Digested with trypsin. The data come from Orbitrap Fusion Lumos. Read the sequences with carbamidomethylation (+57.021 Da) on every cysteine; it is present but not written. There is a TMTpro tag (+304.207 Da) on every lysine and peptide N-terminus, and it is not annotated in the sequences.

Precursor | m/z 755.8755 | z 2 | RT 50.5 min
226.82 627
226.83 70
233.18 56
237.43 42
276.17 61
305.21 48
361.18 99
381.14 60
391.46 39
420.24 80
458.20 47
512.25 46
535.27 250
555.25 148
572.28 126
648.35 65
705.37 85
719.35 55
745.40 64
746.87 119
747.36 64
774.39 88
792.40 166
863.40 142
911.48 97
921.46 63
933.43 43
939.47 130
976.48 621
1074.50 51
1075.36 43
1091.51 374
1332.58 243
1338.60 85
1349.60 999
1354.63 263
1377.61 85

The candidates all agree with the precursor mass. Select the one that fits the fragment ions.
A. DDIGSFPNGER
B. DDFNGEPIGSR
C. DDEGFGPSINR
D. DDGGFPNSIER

Choice A, DDIGSFPNGER. How many b and y ions does each candidate match? 12 for A, 4 for B, 4 for C and 4 for D.

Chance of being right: 0.99
Annotation: 976.48 [y9], 1091.51 [y10], 535.27 [b2], 792.40 [b5], 555.25 [y5-NH3], 863.40 [y8], 939.47 [b6], 572.28 [y5], 746.87 [precursor-H2O 2+], 361.18 [y3], 911.48 [a6], 774.39 [b5-H2O], 705.37 [b4], 420.24 [b1], 648.35 [b3], 747.36 [precursor-NH3 2+], 921.46 [b6-H2O], 719.35 [y6], 305.21 [whole tag], 458.20 [y4-NH3]